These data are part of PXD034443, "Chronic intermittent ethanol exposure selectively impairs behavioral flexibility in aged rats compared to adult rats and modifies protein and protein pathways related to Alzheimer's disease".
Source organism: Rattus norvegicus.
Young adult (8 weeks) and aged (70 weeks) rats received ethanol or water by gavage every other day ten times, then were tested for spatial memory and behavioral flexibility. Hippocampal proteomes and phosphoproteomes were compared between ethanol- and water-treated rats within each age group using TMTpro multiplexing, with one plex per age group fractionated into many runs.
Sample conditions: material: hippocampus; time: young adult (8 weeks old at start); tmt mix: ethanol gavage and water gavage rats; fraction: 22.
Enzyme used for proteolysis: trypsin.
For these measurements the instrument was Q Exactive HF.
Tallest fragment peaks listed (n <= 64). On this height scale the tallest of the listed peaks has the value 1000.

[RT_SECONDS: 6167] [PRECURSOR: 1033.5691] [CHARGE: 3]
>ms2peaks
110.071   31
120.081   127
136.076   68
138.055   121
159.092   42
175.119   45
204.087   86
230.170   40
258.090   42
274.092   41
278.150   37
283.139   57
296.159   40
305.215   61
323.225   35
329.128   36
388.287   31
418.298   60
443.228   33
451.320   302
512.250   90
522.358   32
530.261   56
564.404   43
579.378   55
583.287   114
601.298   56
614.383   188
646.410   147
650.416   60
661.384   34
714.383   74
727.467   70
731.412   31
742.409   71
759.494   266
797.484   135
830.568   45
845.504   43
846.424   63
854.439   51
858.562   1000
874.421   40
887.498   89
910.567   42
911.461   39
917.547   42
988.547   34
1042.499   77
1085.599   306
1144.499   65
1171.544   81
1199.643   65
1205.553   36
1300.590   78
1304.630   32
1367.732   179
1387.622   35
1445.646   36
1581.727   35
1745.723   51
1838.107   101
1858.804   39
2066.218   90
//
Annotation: y1 at 451.320, y2 at 614.383, y3 at 727.467, y4 at 887.498, y5 at 988.547, y6 at 1085.599, y7 at 1199.643, y9 at 1367.732, b1 at 418.298, b3 at 646.410, b4 at 759.494, b5 at 858.562, a5 at 830.568, internal C[+57.0215]P at 258.090, internal PPT-H2O at 278.150, internal PAN at 283.139, internal PPT at 296.159, internal C[+57.0215]PA at 329.128, internal PPTF at 443.228, internal PPTFS at 530.261, internal PPTFSA at 601.298, Imm-F at 120.081, Imm-Y at 136.076, whole tag at 305.215
Call: [+304.2071]-ILDIVPPTFSALC[+57.0215]PANPTC[+57.0215]IYK[+304.2071] [0.99]
Precursor mass error: +0.4 ppm
Intensity explained: 60%
Bond coverage: 12 of 21
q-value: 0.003
Species: Rattus norvegicus
Peptide ends: one end was not made by the enzyme
Order not shown by the fragments: L2-D3, P6-C13, P14-A15